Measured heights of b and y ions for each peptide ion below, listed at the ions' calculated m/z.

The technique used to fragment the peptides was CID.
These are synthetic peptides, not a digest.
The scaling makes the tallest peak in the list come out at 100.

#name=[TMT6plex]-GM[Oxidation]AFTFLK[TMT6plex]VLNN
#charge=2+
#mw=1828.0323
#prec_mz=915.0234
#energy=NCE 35
mz	I	label
287.192	3	b1
360.188	1	y3
434.227	3	b2
459.256	1	y4
505.264	5	b3
589.361	2	y8++
652.333	8	b4
685.899	44	b8++
735.433	69	b9++
753.380	6	b5
771.931	2	y11++
791.975	100	b10++
816.514	72	y5
848.997	71	b11++
900.449	6	b6
929.598	9	y6
1013.533	11	b7
1076.667	13	y7
1177.714	15	y8
1324.783	8	y9
1370.791	3	b8
1395.820	6	y10
1469.859	3	b9
1582.943	2	b10
$$$$

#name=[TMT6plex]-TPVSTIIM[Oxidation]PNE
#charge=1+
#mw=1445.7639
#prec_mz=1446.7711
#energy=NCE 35
mz	I	label
506.192	1	y4
527.339	5	b3
614.371	5	b4
715.419	16	b5
828.503	39	b6
941.587	77	b7
1088.622	100	b8
1116.561	11	y10
1299.718	9	b10
$$$$

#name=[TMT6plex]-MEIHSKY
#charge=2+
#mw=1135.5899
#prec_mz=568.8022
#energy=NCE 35
mz	I	label
182.081	11	y1
267.637	2	y4++
310.176	17	y2
361.211	1	b1
388.701	9	y6++
397.208	10	y3
414.218	9	b5++
478.265	100	b6++
490.253	4	b2
534.267	10	y4
647.351	1	y5
740.396	5	b4
776.394	3	y6
827.428	73	b5
955.523	27	b6
$$$$

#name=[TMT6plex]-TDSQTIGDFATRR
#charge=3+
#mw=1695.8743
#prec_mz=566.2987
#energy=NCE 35
mz	I	label
175.119	7	y1
216.638	1	y3++
252.156	2	y4++
325.690	100	y5++
331.220	4	y2
383.204	3	y6++
411.714	4	y7++
432.268	4	y3
446.245	32	b2
468.257	5	y8++
503.305	5	y4
518.780	3	y9++
533.277	6	b3
626.326	56	y11++
650.373	8	y5
661.335	14	b4
683.838	5	y12++
761.889	20	b12++
762.383	48	b5
765.400	2	y6
822.422	5	y7
875.467	4	b6
932.489	2	b7
1047.516	30	b8
$$$$

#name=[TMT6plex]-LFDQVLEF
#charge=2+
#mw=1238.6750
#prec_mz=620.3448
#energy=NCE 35
mz	I	label
295.129	16	y2
343.254	19	b1
408.213	7	y3
490.323	31	b2
507.281	100	y4
605.350	32	b3
733.408	4	b4
832.477	18	b5
897.435	16	y7
945.561	43	b6
$$$$

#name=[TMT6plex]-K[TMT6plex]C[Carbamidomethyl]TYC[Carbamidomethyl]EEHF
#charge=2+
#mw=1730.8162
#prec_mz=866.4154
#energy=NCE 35
mz	I	label
303.145	5	y2
432.188	3	y3
506.289	4	b4++
561.230	3	y4
573.205	4	y8++
586.304	5	b5++
587.428	12	b1
650.825	28	b6++
715.346	100	b7++
721.261	7	y5
747.459	9	b2
783.876	77	b8++
848.506	52	b3
884.324	3	y6
1011.570	8	b4
1145.403	10	y8
1171.600	5	b5
1300.643	16	b6
1429.686	31	b7
$$$$